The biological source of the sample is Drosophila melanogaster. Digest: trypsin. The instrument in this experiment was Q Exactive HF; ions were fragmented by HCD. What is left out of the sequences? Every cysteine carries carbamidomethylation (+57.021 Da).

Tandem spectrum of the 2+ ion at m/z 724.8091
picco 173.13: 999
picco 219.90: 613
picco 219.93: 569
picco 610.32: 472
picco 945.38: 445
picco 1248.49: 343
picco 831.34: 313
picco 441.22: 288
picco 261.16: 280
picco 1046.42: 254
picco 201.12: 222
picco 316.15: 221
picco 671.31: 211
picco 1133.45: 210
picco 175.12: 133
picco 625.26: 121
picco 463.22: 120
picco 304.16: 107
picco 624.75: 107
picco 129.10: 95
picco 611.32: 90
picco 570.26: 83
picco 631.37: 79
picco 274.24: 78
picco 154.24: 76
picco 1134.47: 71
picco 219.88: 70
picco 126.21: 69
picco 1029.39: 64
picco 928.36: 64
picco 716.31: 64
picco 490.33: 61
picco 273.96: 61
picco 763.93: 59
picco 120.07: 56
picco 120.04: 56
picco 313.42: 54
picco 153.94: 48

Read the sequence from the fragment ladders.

Neutral precursor mass: 1447.604 Da, from m/z 724.8091 at charge 2+.

y ladder as read from the C-terminus, with water plus a proton (19.018) as the base:
y1 175.12: +156.10 = R
y2 304.16: +129.04 = E
y3 441.22: +137.06 = H
y4 570.26: +129.04 = E
y5 671.31: +101.05 = T
y6 831.34: +160.03 = C(+57.02)
y7 945.38: +114.04 = N
y8 1046.42: +101.04 = T
y9 1133.45: +87.03 = S
y10 1248.49: +115.04 = D
Delta mass, final y ion to intact peptide (MH+): 200.12 = tentatively L/I + S, or T + V, order unknown

b series, N-terminal residue first, counted from a proton (1.007):
b2 201.12: +200.11 = tentatively L/I + S, or T + V, order unknown
b3 316.15: +115.03 = D

The steps fix <gap 200.11>DSTNCTEHER, where a mass stands for residues that they leave open.

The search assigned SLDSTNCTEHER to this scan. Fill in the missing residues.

Gap 200.11 -> SL (200.116)
The whole peptide comes to 1447.600 Da, against 1447.604 measured.

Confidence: 99%
Peak identities: 175.12 (y1), 304.16 (y2), 441.22 (y3), 570.26 (y4), 671.31 (y5), 831.34 (y6), 945.38 (y7), 1046.42 (y8), 1133.45 (y9), 1248.49 (y10), 624.75 (y10^2), 201.12 (b2), 316.15 (b3), 928.36 (y7-NH3), 1029.39 (y8-NH3), 173.13 (a2), 625.26 (y10^2 13C)